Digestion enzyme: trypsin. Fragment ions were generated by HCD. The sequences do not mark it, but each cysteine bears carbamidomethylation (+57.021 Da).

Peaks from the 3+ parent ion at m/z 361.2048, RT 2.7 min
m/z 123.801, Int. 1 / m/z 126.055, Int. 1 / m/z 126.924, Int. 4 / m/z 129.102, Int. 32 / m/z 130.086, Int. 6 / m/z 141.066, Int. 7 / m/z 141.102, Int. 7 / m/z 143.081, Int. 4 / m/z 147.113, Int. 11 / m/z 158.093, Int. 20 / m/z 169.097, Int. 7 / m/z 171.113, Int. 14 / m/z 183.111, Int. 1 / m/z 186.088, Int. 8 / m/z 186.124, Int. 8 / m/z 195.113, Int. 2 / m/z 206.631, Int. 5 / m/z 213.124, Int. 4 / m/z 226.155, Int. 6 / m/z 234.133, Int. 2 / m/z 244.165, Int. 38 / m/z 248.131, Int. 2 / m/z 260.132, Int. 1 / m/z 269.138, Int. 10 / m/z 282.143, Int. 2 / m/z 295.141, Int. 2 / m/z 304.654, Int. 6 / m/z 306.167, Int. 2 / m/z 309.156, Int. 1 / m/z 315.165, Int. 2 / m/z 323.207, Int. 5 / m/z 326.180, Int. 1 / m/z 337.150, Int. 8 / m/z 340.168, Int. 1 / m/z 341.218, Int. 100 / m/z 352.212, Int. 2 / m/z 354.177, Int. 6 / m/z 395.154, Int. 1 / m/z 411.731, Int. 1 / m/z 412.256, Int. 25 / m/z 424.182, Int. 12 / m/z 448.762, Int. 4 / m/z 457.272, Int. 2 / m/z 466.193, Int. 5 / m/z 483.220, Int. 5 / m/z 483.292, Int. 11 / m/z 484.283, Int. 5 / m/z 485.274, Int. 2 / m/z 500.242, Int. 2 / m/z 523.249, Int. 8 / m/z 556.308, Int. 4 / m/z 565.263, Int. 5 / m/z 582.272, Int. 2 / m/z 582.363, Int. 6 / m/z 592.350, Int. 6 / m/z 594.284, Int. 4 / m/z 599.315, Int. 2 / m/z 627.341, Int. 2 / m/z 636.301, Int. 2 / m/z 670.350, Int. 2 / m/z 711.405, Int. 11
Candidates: {"NAGKEVAAPPK": "almost certain, 99%"}
Elemental formula: C47H80N14O15
Explained intensity: 75%
Bonds covered: 9 of 10
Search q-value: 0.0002
Measured neutral mass: 1080.593 Da
Order not shown by the fragments: G3-K4
Labelled peaks: 129.102 y1-18; 130.086 y1-17; 141.102 int. AP-28; 143.081 int. AA; 147.113 y1; 158.093 a2; 169.097 int. AP; 171.113 y3(2+); 186.088 b2; 186.124 int. GK; 195.113 int. PP; 206.631 y4(2+); 226.155 y2-18; 244.165 y2; 315.165 int. GKE; 323.207 y3-18; 341.218 y3; 354.177 b4-17; 412.256 y4; 448.762 y9(2+); 483.220 b5-17; 483.292 y5; 484.283 y10(2+); 500.242 b5; 582.363 y6; 599.315 b6; 670.350 b7; 711.405 y7